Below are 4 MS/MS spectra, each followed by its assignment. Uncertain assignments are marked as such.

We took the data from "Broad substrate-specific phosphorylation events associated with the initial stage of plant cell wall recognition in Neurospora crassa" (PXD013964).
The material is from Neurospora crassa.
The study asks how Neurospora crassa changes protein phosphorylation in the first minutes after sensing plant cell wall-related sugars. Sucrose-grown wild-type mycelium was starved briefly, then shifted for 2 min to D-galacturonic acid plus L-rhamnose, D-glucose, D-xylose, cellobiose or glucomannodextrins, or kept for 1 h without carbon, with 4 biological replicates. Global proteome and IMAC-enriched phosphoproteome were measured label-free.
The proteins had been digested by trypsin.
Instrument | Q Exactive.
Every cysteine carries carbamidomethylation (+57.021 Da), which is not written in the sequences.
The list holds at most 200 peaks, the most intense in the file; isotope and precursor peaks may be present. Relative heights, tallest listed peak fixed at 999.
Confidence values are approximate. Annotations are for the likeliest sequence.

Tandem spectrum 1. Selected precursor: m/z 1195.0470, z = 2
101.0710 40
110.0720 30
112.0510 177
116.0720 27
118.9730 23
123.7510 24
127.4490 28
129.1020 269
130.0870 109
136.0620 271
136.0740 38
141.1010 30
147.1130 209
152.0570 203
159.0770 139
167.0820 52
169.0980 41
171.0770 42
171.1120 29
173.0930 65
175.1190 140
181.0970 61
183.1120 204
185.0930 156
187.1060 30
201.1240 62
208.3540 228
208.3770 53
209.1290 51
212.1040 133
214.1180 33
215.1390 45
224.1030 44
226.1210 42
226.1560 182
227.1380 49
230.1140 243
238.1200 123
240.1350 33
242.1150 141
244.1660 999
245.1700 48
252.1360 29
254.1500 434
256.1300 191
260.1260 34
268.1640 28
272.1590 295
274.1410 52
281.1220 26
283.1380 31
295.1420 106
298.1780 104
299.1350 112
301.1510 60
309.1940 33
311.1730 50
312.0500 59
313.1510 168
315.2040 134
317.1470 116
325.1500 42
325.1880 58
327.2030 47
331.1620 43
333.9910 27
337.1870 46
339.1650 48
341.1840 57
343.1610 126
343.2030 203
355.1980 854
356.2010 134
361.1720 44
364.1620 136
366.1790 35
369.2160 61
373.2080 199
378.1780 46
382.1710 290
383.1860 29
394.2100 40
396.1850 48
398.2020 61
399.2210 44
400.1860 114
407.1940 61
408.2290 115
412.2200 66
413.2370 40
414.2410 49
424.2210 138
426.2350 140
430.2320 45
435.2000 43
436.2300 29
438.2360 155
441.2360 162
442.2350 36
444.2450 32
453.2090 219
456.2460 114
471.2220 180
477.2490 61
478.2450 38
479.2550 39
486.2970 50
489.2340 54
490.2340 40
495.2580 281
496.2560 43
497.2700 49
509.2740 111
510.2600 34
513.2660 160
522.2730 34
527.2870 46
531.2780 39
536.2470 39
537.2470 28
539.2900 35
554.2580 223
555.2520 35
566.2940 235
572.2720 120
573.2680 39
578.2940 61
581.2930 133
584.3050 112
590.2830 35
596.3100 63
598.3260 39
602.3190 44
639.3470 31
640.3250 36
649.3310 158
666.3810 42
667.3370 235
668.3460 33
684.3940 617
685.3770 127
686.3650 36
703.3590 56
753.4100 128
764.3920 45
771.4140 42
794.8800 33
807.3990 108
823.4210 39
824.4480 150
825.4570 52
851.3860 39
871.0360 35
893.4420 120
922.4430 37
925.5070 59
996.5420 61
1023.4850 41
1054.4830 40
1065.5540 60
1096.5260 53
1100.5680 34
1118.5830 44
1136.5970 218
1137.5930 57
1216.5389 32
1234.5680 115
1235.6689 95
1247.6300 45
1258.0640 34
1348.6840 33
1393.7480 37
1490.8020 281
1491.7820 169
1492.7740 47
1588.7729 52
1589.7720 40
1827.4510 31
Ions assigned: y_1 +K at 147.1130 | y_2 +P at 244.1660 | y_3 +E at 373.2080 | y_4 +L at 486.2970 | y_6 +PT at 684.3940 | y_7 +S[+79.9663] at 851.3860 | y_8 +A at 922.4430 | y_9 +T at 1023.4850 | b_2 +LS at 201.1240 | b_3 +A at 272.1590 | b_4 +A at 343.2030 | b_5 +S at 430.2320 | b_6 +T at 531.2780 | b_7 +A at 602.3190 | b_8 +T at 703.3590 | y_1-H2O at 129.1020 | y_1-NH3 at 130.0870 | y_2-H2O at 226.1560 | y_2-NH3 at 227.1380 | y_3-H2O at 355.1980 | y_6-H2O at 666.3810 | y_7-H3PO4 at 753.4100 | y_8-H3PO4 at 824.4480 | y_9-H3PO4 at 925.5070 | y_10-H3PO4 at 996.5420 | y_12-H3PO4 at 1234.5680 | y_13-H3PO4^2 at 667.3370 | y_16-H3PO4 at 1588.7729 | y_16-H3PO4^2 at 794.8800 | b_2-H2O at 183.1120 | b_3-H2O at 254.1500 | b_4-H2O at 325.1880 | b_5-H2O at 412.2200 | b_6-H2O at 513.2660 | b_7-H2O at 584.3050 | a_4 at 315.2040 | int(SAA-H2O) at 212.1040 | int(SAA) at 230.1140 | int(PSA-H2O) at 238.1200 | int(AST-H2O) at 242.1150 | int(PSA) at 256.1300 | int(AST) at 260.1260 | int(TAT) at 274.1410 | int(SAAS) at 317.1470 | int(AAST) at 331.1620 | int(STAT) at 361.1720 | int(PSAVA) at 426.2350 | int(PTLE) at 441.2360 | y_2+i at 245.1700 | y_3-H2O+i at 356.2010 | int(PTLE)+i at 442.2350 | y_8-H3PO4+i at 825.4570 | y_16-H3PO4+i at 1589.7720
Likeliest peptide: LSAASTATPSAVAS[+79.9663]ATAS[+79.9663]PTLEPK (prob. 85%); LSAASTATPS[+79.9663]AVASATAS[+79.9663]PTLEPK (prob. 10%)
The doubt is over which residue is modified.

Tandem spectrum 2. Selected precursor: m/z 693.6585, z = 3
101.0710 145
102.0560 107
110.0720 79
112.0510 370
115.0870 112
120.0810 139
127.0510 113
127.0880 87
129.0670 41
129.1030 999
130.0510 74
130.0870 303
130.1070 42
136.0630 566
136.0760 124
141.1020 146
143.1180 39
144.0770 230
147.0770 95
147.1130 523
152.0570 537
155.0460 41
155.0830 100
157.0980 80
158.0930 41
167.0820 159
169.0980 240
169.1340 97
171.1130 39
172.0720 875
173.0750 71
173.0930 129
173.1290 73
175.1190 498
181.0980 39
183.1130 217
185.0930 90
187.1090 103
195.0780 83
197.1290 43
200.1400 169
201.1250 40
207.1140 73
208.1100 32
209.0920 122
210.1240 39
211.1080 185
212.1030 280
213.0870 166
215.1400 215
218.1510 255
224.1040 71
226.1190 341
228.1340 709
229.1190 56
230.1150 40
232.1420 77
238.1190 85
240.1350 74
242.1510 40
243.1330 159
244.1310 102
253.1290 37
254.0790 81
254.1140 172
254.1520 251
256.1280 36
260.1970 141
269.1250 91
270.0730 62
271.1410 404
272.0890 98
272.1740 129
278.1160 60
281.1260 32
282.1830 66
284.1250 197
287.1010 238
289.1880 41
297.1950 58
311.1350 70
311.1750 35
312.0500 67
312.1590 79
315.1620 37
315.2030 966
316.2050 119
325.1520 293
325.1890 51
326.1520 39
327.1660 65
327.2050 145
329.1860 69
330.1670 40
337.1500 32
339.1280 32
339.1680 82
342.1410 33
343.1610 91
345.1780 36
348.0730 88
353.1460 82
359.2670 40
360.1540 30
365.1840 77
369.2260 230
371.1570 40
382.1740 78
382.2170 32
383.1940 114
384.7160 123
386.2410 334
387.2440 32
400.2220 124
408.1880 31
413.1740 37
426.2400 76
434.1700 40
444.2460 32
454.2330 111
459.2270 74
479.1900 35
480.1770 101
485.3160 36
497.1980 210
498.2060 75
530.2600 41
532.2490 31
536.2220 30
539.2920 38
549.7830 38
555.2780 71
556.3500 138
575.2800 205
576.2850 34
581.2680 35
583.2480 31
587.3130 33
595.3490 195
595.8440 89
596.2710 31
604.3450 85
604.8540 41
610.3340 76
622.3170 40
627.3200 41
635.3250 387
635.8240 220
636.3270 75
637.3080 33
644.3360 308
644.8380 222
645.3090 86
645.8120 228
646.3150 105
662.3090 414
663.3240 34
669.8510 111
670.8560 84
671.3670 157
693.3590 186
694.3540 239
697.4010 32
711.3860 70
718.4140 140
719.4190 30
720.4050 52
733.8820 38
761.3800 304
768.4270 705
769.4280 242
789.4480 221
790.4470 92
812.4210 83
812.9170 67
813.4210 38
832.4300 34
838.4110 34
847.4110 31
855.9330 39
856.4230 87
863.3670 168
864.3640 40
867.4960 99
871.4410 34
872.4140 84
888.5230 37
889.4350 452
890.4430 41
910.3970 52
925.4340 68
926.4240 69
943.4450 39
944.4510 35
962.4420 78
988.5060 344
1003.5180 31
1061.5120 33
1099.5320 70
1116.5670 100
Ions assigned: y_1 +K at 147.1130 | y_2 +A at 218.1510 | y_3 +P at 315.2030 | y_4 +A at 386.2410 | y_6 +AV at 556.3500 | y_8 +PD at 768.4270 | y_8^2 at 384.7160 | y_9 +V at 867.4960 | b_2 +NG at 172.0720 | b_3 +V at 271.1410 | y_1-H2O at 129.1030 | y_1-NH3 at 130.0870 | y_2-H2O at 200.1400 | y_2-NH3 at 201.1250 | y_3-H2O at 297.1950 | y_14-H3PO4^2 at 711.3860 | y_16-H3PO4^2 at 812.4210 | y_17-H3PO4^2 at 855.9330 | b_2-NH3 at 155.0460 | b_3-H2O at 253.1290 | b_3-NH3 at 254.1140 | a_2 at 144.0770 | int(GVS-H2O) at 226.1190 | int(APA) at 240.1350 | int(AVA) at 242.1510 | int(GVS) at 244.1310 | int(PDA) at 284.1250 | int(VPD) at 312.1590 | int(VPDA) at 383.1940 | int(PDAVA) at 454.2330 | imm E at 102.0560 | y_1-H2O+i at 130.1070 | b_2+i at 173.0750 | y_3+i at 316.2050 | y_4+i at 387.2440 | y_8+i at 769.4280 | y_16-H3PO4^2+i at 812.9170 | y_16-H3PO4^2+2i at 813.4210
Likeliest peptide: NGVSSDVET[+79.9663]DKVPDAVAPAK (prob. 60%); NGVSS[+79.9663]DVETDKVPDAVAPAK (prob. 30%)
The doubt is over which residue is modified.

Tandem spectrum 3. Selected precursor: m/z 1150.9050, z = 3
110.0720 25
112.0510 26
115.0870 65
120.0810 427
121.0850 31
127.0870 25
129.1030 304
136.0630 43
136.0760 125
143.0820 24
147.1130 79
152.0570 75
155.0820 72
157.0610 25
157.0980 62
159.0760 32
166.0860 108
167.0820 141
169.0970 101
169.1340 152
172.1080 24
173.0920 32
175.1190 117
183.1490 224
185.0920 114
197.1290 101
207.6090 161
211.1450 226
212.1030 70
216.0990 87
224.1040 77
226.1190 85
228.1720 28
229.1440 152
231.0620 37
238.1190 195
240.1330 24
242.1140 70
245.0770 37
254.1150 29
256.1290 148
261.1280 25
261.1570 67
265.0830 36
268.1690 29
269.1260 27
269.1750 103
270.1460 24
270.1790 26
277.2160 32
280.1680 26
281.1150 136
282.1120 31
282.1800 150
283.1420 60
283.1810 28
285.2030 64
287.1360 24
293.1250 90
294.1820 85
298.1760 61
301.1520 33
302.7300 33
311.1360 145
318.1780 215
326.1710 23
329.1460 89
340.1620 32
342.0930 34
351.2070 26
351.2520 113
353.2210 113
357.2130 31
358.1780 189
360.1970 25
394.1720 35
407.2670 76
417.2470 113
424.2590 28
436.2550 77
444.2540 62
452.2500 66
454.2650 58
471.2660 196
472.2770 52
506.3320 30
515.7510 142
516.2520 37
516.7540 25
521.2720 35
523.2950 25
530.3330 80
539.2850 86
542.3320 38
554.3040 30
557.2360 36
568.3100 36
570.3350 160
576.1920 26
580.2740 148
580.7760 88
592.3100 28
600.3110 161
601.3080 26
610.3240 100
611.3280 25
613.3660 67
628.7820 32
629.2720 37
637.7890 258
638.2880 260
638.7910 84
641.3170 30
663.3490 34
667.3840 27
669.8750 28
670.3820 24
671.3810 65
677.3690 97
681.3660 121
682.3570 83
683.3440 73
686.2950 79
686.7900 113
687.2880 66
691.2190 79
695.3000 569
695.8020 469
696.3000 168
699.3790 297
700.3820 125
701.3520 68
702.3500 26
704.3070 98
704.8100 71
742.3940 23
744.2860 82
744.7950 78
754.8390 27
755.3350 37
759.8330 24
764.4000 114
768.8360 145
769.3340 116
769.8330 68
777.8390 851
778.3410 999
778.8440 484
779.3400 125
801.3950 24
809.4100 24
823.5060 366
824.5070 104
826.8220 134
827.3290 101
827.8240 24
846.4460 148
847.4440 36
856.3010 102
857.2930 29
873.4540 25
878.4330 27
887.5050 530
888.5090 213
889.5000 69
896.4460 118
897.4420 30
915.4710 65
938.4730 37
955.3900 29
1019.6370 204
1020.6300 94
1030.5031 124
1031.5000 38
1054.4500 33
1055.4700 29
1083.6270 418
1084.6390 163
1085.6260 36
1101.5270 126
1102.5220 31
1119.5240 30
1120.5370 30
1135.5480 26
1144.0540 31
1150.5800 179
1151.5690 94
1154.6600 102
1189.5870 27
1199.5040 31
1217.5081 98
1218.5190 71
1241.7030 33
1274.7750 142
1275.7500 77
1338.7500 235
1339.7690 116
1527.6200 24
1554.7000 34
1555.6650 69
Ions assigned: y_1 +K at 147.1130 | y_2 +N at 261.1570 | y_3 +G at 318.1780 | y_4 +V at 417.2470 | y_5 +L at 530.3330 | y_6 +M[+15.9949] at 677.3690 | y_8 +PI at 887.5050 | y_10 +PV at 1083.6270 | y_11 +A at 1154.6600 | y_12 +S at 1241.7030 | y_13 +P at 1338.7500 | y_13^2 at 669.8750 | b_2 +VK at 228.1720 | b_3 +E at 357.2130 | b_10 at 1054.4500 | b_11 +Y at 1217.5081 | b_13^2 +PG at 686.2950 | y_1-H2O at 129.1030 | y_3-NH3 at 301.1520 | y_6-CH4SO at 613.3660 | y_8-CH4SO at 823.5060 | b_2-NH3 at 211.1450 | b_7-H3PO4 at 701.3520 | b_11-H3PO4 at 1119.5240 | b_11-H2O at 1199.5040 | b_24-H3PO4^2 at 1135.5480 | imm Y at 136.0760 | y_13^2+i at 670.3820 | b_7-H3PO4+i at 702.3500 | y_8-CH4SO+i at 824.5070 | y_8+i at 888.5090 | y_10+i at 1084.6390 | b_11-H3PO4+i at 1120.5370 | b_11+i at 1218.5190
Likeliest peptide: VKESTSS[+79.9663]PSAYPGSSPLAATNPSAPVPIM[+15.9949]LVGNK (prob. 35%); VKESTSSPSAY[+79.9663]PGSSPLAATNPSAPVPIM[+15.9949]LVGNK (prob. 15%); VKES[+79.9663]TSSPSAYPGSSPLAATNPSAPVPIM[+15.9949]LVGNK (prob. 10%); VKESTS[+79.9663]SPSAYPGSSPLAATNPSAPVPIM[+15.9949]LVGNK (prob. 10%); anything else (prob. 30%)
The doubt is over which residue is modified.

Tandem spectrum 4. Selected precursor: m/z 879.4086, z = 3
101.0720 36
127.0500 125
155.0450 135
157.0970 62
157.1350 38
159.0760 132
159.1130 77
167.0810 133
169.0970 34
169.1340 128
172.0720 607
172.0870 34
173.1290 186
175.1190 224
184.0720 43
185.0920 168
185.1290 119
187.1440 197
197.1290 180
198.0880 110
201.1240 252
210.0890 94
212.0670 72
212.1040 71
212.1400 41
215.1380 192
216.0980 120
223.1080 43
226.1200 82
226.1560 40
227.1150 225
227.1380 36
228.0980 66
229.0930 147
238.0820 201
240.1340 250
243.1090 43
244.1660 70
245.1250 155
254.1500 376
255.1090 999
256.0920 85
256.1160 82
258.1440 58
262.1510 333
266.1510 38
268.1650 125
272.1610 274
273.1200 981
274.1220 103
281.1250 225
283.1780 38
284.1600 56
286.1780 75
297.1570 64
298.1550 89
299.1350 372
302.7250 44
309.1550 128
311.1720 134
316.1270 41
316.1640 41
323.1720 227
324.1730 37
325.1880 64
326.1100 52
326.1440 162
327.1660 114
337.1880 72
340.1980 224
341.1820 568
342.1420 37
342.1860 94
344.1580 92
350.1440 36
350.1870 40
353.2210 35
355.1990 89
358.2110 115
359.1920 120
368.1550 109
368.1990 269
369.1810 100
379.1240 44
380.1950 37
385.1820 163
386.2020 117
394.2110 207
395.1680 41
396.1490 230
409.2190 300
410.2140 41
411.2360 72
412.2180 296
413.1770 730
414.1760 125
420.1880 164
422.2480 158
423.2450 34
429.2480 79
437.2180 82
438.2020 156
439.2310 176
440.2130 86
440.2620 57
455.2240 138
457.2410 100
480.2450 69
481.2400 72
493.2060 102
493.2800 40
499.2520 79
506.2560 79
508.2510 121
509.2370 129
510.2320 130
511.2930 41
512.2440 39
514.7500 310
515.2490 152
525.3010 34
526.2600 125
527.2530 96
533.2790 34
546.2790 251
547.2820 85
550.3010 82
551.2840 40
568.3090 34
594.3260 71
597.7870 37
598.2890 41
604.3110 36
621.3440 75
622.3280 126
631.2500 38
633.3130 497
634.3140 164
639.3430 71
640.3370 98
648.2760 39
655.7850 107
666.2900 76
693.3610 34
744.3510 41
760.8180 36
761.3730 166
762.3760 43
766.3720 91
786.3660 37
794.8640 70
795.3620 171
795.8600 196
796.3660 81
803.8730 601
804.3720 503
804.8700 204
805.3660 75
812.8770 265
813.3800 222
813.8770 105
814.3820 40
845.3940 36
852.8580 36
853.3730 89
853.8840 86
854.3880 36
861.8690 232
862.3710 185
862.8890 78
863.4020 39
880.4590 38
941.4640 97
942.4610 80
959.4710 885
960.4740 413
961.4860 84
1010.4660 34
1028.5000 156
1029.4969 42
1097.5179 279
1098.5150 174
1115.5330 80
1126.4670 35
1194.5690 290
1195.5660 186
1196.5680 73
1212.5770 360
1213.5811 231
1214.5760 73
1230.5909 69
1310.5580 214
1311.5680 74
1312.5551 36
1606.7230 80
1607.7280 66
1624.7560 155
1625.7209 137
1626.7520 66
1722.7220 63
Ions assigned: y_1 +R at 175.1190 | y_2 +S at 262.1510 | y_3 +F at 409.2190 | y_4 +H at 546.2790 | y_5 +S at 633.3130 | y_6 +Q at 761.3730 | y_8 +PT at 959.4710 | y_8^2 at 480.2450 | y_9 +S[+79.9663] at 1126.4670 | y_11 +PS at 1310.5580 | y_11^2 at 655.7850 | y_15 at 1722.7220 | y_15^2 at 861.8690 | b_2 +GN at 172.0720 | b_3 +T at 273.1200 | b_4 +L at 386.2020 | b_5 +A at 457.2410 | y_6-NH3 at 744.3510 | y_7-NH3 at 845.3940 | y_8-H2O at 941.4640 | y_9-H3PO4 at 1028.5000 | y_9-H3PO4^2 at 514.7500 | y_10-H3PO4 at 1115.5330 | y_11-H3PO4 at 1212.5770 | y_13-H2O^2 at 760.8180 | y_15-H3PO4 at 1624.7560 | y_15-H3PO4^2 at 812.8770 | y_15-H2O^2 at 852.8580 | b_2-NH3 at 155.0450 | b_3-H2O at 255.1090 | b_3-NH3 at 256.0920 | b_4-H2O at 368.1990 | b_4-NH3 at 369.1810 | b_5-H2O at 439.2310 | b_5-NH3 at 440.2130 | b_6-H2O at 526.2600 | b_6-NH3 at 527.2530 | b_7-H2O at 639.3430 | b_7-NH3 at 640.3370 | a_3 at 245.1250 | a_4 at 358.2110 | a_5 at 429.2480 | int(PS-CO) at 157.0970 | int(LA-CO) at 157.1350 | int(AS) at 159.0760 | int(PS-H2O) at 167.0810 | int(VP-CO) at 169.1340 | int(SI-CO) at 173.1290 | int(PS) at 185.0920 | int(LA) at 185.1290 | int(TL-CO) at 187.1440 | int(VP) at 197.1290 | int(NT-H2O) at 198.0880 | int(SI) at 201.1240 | int(NP) at 212.1040 | int(TL) at 215.1380 | int(NT) at 216.0980 | int(NN) at 229.0930 | int(ASV-H2O) at 240.1340 | int(LAS-H2O) at 254.1500 | int(ASV) at 258.1440 | int(SVP-H2O) at 266.1510 | int(TLA-H2O) at 268.1650 | int(LAS) at 272.1610 | int(PSN-H2O) at 281.1250 | int(SVP) at 284.1600 | int(TLA) at 286.1780 | int(PSN) at 299.1350 | int(PTQ-H2O) at 309.1550 | int(SNN) at 316.1270 | int(NNP) at 326.1440 | int(PTQ) at 327.1660 | int(ASVP) at 355.1990 | int(SIAS) at 359.1920 | int(PSNN) at 413.1770 | int(PSNNP) at 510.2320 | imm Q at 101.0720 | b_3+i at 274.1220 | y_9-H3PO4^2+i at 515.2490 | y_4+i at 547.2820 | y_5+i at 634.3140 | y_6+i at 762.3760 | y_15-H3PO4^2+i at 813.3800 | y_15-H3PO4^2+2i at 813.8770 | y_15-H3PO4^2+3i at 814.3820 | y_15^2+i at 862.3710 | y_8-H2O+i at 942.4610 | y_8+i at 960.4740 | y_8+2i at 961.4860 | y_9-H3PO4+i at 1029.4969 | y_11-H3PO4+i at 1213.5811 | y_11-H3PO4+2i at 1214.5760 | y_11+i at 1311.5680
Likeliest peptide: GNTLASIASVPSNNPSS[+79.9663]PTQSHFSR (prob. 98%)